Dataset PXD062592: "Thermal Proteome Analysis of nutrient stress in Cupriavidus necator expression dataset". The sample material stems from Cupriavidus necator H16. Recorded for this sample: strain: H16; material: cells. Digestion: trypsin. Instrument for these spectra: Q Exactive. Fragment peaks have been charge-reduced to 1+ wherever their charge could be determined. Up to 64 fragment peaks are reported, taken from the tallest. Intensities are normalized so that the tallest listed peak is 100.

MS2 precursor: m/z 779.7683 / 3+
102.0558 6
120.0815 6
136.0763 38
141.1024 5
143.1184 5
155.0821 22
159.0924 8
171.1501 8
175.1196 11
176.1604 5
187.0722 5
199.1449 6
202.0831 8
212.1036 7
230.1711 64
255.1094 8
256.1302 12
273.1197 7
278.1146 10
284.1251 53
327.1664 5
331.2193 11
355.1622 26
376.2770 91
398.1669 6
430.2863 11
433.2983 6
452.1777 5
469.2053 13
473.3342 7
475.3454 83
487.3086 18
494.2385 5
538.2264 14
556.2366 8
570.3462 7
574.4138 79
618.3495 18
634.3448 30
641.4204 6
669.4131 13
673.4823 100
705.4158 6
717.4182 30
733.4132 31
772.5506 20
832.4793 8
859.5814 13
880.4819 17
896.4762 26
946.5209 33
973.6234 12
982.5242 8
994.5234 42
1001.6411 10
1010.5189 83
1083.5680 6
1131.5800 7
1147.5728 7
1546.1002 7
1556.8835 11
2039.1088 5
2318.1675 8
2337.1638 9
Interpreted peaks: 102.0558 -> immonium E, 136.0763 -> immonium Y, 155.0821 -> internal PG, 171.1501 -> internal VV-CO, 187.0722 -> internal GE, 199.1449 -> internal VV, 202.0831 -> internal NS, 212.1036 -> internal NP, 230.1711 -> intact tag, 255.1094 -> internal ANS-H2O, 273.1197 -> internal ANS, 278.1146 -> internal YN, 284.1251 -> internal PGE, 331.2193 -> b1, 355.1622 -> internal PGEA, 376.2770 -> y1, 398.1669 -> internal NPGE, 430.2863 -> b2, 469.2053 -> internal PGEAN, 475.3454 -> y2, 487.3086 -> b3, 556.2366 -> internal PGEANS, 570.3462 -> b4-CH4SO, 574.4138 -> y3, 634.3448 -> b4, 669.4131 -> b5-CH4SO, 673.4823 -> y4, 705.4158 -> a5, 733.4132 -> b5, 772.5506 -> y5, 832.4793 -> b6-CH4SO, 859.5814 -> y6, 896.4762 -> b6, 946.5209 -> b7-CH4SO, 973.6234 -> y7, 982.5242 -> a7, 1010.5189 -> b7, 1147.5728 -> b9-NH3
Putative IDs:
* (+229.16)-TVGM(+15.99)VYNPGEANSVVVVK(+229.16): 95%
Mods: a TMT 6/10/11-plex tag on the N-terminus, oxidation on M4 and a TMT 6/10/11-plex tag on K18; Molecular formula: C98[13C]8H175N23[15N]2O31S; Theoretical neutral mass: 2336.2816 Da; Mass error: +0.6 ppm; Matched intensity: 79%; Cleavages seen: 14 of 17; Protein match: ABC transporter substrate-binding protein (H16_A1399, Q0KBT6); Precursor neutral mass: 2336.283 Da; Residues whose order the peaks leave open: P8-A11